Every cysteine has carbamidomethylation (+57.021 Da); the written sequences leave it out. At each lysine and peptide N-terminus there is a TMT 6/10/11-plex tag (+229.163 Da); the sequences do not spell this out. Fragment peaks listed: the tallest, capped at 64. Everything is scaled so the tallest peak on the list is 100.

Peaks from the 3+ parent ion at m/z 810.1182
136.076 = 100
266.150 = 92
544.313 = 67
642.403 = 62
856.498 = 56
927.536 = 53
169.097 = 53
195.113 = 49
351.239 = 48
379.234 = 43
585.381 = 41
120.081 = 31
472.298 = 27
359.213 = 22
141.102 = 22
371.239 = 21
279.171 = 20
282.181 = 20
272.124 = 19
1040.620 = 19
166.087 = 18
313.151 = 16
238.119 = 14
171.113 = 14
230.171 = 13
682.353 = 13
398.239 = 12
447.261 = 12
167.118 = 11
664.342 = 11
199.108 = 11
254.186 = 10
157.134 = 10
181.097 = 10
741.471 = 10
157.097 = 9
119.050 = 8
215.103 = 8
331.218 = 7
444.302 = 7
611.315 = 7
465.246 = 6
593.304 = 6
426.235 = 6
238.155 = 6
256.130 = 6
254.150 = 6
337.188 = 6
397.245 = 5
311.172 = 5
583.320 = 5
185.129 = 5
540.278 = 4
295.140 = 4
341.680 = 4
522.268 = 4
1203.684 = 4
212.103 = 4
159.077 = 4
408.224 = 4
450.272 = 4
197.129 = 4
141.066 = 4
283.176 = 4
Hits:
1. EILGVDALYPTGGLGGAAPPAIF, 0.50
2. ELLGVDALYPTGGLGGAAPPAIF, 0.50
Observed mass: 2427.333 Da
Fragment matches, taking the likeliest candidate: {"y1": 166.09, "y2": 279.17, "y4": 447.26, "y5": 544.31, "b1": 359.21, "b2": 472.30, "b3": 585.38, "b4": 642.40, "b5": 741.47, "b6": 856.50, "b7": 927.54, "b8": 1040.62, "b9": 1203.68, "a1": 331.22, "a2": 444.30, "internal TG-H2O": 141.07, "internal AP-CO": 141.10, "internal GV": 157.10, "internal AL-CO": 157.13, "internal TG": 159.08, "internal PP-CO": 167.12, "internal AP": 169.10, "internal LG": 171.11, "internal PT-H2O": 181.10, "internal AL": 185.13, "internal PP": 195.11, "internal PT": 199.11, "internal VD": 215.10, "internal PTG-H2O": 238.12, "internal PTG": 256.13, "internal APP": 266.15, "internal GVD": 272.12, "internal PAI": 282.18, "internal PTGG": 313.15, "internal AAPP": 337.19, "internal PPAI": 379.23, "internal PTGGL": 426.24, "immonium F": 120.08, "immonium Y": 136.08, "tag ion": 230.17}

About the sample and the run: Material from Emiliania huxleyi was analysed. Protein cleavage by trypsin. Acquired on Q Exactive HF with HCD.